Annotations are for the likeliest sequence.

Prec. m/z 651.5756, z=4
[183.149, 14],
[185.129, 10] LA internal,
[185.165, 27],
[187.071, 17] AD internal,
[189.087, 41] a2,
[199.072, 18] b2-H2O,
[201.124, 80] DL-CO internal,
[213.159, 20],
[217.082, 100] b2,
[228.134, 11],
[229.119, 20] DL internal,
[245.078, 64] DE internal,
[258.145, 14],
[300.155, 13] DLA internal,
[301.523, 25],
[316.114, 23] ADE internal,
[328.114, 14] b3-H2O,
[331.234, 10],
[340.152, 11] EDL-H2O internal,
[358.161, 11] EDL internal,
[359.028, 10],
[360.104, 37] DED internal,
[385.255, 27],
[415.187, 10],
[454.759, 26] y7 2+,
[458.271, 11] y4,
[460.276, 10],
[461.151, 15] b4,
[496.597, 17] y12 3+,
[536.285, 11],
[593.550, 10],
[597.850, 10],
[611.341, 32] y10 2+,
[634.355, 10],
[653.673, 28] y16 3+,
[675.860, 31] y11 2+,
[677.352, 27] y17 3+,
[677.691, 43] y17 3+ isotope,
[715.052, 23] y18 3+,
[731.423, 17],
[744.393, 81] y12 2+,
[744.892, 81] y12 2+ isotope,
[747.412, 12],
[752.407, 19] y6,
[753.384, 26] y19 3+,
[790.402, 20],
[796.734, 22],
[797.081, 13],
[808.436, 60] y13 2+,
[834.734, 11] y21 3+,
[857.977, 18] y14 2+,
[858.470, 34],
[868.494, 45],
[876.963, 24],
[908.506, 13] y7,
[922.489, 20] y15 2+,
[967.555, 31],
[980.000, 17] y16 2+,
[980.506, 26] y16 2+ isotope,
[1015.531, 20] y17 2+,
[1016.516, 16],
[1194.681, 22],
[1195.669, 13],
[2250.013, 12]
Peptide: TDEDLADEVKHEVVDRFFPVSR, probability 0.99
Modified residues: none | Molecular formula: C114H175N31O39 | Monoisotopic mass: 2602.2663 Da | Error: +2.7 ppm | Explained intensity: 69% | Cleavages seen: 15 of 21 | Neutral mass: 2602.273 Da

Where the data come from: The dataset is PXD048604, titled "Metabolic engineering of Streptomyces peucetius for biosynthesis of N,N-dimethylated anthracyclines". Species sampled: Streptomyces peucetius subsp. caesius. Protein digestion was performed with trypsin. Run on Q Exactive HF, fragmented with HCD.